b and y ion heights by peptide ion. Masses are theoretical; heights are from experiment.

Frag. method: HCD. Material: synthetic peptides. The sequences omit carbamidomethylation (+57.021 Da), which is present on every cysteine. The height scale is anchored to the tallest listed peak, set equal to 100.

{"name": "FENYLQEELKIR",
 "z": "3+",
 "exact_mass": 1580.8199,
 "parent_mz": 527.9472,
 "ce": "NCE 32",
 "peakList": [[1028.610, 4, "y8"], [915.526, 8, "y7"], [787.467, 8, "y6"], [717.883, 100, "y11++"], [658.425, 3, "y5"], [653.362, 18, "y10++"], [596.340, 11, "y9++"], [529.382, 2, "y4"], [514.809, 10, "y8++"], [458.267, 5, "y7++"], [416.298, 3, "y3"], [288.203, 3, "y2"], [277.118, 10, "b2"], [175.119, 15, "y1"]]}

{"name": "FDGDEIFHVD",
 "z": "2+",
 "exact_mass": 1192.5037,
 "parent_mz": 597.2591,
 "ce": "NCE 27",
 "peakList": [[1046.443, 58, "y9"], [961.405, 5, "b8"], [931.416, 100, "y8"], [759.367, 26, "y6"], [630.325, 22, "y5"], [564.194, 6, "b5"], [517.241, 43, "y4"], [481.206, 10, "b8++"], [435.151, 12, "b4"], [370.172, 42, "y3"], [320.124, 13, "b3"], [263.103, 87, "b2"], [233.113, 10, "y2"], [134.045, 21, "y1"]]}

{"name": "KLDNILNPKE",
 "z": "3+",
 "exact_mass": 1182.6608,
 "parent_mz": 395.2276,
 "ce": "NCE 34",
 "peakList": [[697.424, 3, "b6"], [600.335, 12, "y5"], [584.340, 46, "b5"], [528.290, 1, "y9++"], [487.251, 41, "y4"], [471.256, 38, "b4"], [373.208, 100, "y3"], [357.213, 12, "b3"], [300.671, 1, "y5++"], [276.155, 62, "y2"], [244.129, 1, "y4++"], [242.186, 6, "b2"], [187.108, 6, "y3++"], [148.060, 14, "y1"]]}

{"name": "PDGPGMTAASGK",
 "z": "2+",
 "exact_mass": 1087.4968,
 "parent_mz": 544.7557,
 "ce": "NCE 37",
 "peakList": [[991.451, 67, "y11"], [876.424, 80, "y10"], [819.403, 40, "y9"], [722.350, 54, "y8"], [665.329, 16, "y7"], [534.288, 63, "y6"], [433.241, 37, "y5"], [410.205, 18, "y9++"], [362.203, 53, "y4"], [291.166, 66, "y3"], [270.108, 47, "b3"], [213.087, 100, "b2"], [204.134, 30, "y2"], [147.113, 79, "y1"]]}

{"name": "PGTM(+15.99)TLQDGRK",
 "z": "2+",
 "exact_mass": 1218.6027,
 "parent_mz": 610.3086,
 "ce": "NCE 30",
 "peakList": [[1122.557, 36, "y10"], [1065.536, 14, "y9"], [964.488, 29, "y8"], [860.382, 38, "b8"], [817.453, 65, "y7"], [716.405, 48, "y6"], [603.321, 70, "y5"], [561.782, 48, "y10++"], [537.256, 72, "b10++"], [533.271, 34, "y9++"], [475.262, 29, "y4"], [403.165, 10, "b4"], [360.235, 100, "y3"], [256.129, 28, "b3"], [155.081, 16, "b2"]]}

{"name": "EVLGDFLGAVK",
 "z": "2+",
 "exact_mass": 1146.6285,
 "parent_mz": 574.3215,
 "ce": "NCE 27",
 "peakList": [[919.525, 84, "y9"], [806.441, 100, "y8"], [749.419, 23, "y7"], [634.392, 21, "y6"], [487.324, 12, "y5"], [460.266, 42, "y9++"], [374.240, 21, "y4"], [342.202, 5, "b3"], [246.181, 6, "y2"], [229.118, 44, "b2"], [147.113, 11, "y1"]]}

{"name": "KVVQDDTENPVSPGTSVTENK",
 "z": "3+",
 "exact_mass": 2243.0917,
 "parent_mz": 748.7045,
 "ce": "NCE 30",
 "peakList": [[1312.638, 8, "b12"], [1225.606, 6, "b11"], [1118.569, 3, "y11"], [1029.485, 100, "b9"], [1019.500, 78, "y10"], [932.468, 78, "y9"], [915.442, 24, "b8"], [835.416, 16, "y8"], [786.399, 9, "b7"], [778.394, 6, "y7"], [685.352, 6, "b6"], [677.346, 10, "y6"], [656.823, 3, "b12++"], [608.314, 6, "y12++"], [590.314, 7, "y5"], [570.325, 2, "b5"], [563.772, 12, "b10++"], [515.246, 13, "b9++"], [510.254, 10, "y10++"], [491.246, 11, "y4"], [466.738, 34, "y9++"], [458.225, 2, "b8++"], [455.298, 2, "b4"], [327.239, 5, "b3"], [261.156, 7, "y2"], [147.113, 2, "y1"]]}

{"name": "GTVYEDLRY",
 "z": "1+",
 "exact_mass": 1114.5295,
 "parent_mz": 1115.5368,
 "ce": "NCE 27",
 "peakList": [[934.463, 25, "b8"], [566.293, 12, "y4"], [451.266, 100, "y3"], [421.208, 3, "b4"], [338.182, 3, "y2"]]}

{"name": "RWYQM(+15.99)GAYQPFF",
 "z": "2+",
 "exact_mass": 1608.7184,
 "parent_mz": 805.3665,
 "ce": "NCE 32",
 "peakList": [[1200.526, 100, "b9"], [1072.467, 34, "b8"], [909.404, 60, "b7"], [838.366, 21, "b6"], [781.345, 7, "b5"], [649.293, 4, "b10++"], [634.310, 11, "b4"], [600.766, 2, "b9++"], [538.266, 2, "y4"], [536.737, 4, "b8++"], [506.251, 5, "b3"], [455.205, 9, "b7++"], [419.687, 19, "b6++"], [410.207, 73, "y3"], [343.188, 3, "b2"], [313.155, 54, "y2"], [166.086, 10, "y1"]]}

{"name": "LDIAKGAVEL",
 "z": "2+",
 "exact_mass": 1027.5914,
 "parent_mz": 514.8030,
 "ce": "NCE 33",
 "peakList": [[915.515, 25, "y9"], [897.504, 20, "b9"], [800.488, 38, "y8"], [768.461, 33, "b8"], [687.404, 50, "y7"], [669.393, 79, "b7"], [616.366, 29, "y6"], [598.356, 14, "b6"], [488.271, 2, "y5"], [449.256, 1, "b9++"], [413.239, 17, "b4"], [360.213, 3, "y3"], [342.202, 31, "b3"], [335.200, 3, "b7++"], [261.145, 12, "y2"], [229.118, 86, "b2"], [132.102, 100, "y1"]]}

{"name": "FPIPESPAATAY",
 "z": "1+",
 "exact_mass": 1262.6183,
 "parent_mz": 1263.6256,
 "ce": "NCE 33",
 "peakList": [[1116.557, 4, "y11"], [1082.552, 7, "b11"], [1019.504, 5, "y10"], [1011.515, 7, "b10"], [910.467, 14, "b9"], [906.420, 100, "y9"], [839.430, 12, "b8"], [768.393, 2, "b7"], [680.325, 25, "y7"], [671.340, 29, "b6"], [593.293, 84, "y6"], [584.308, 17, "b5"], [455.265, 7, "b4"], [425.203, 4, "y4"], [358.213, 22, "b3"], [354.166, 3, "y3"], [253.118, 4, "y2"], [245.128, 36, "b2"], [182.081, 1, "y1"]]}